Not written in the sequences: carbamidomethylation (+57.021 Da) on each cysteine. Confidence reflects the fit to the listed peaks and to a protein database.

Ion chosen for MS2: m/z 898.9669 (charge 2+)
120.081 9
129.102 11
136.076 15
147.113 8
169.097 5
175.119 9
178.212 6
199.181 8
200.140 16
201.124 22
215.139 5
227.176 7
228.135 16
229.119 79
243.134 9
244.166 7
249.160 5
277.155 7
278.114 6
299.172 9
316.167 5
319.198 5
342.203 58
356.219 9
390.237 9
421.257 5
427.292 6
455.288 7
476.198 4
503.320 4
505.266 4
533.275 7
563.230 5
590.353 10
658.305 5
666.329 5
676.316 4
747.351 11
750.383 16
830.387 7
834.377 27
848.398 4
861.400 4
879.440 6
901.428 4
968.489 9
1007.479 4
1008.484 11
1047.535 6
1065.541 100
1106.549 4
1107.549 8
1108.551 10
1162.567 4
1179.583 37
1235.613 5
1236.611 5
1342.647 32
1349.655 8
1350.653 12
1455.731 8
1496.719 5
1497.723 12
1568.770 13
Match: no confident match
Observed mass: 1795.919 Da

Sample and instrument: The material is from Borreliella burgdorferi. Recorded for this sample: run type: fraction series; strain: B31-5A4; extract: total proteome, high pH reversed-phase fractionation; fraction: fraction 14.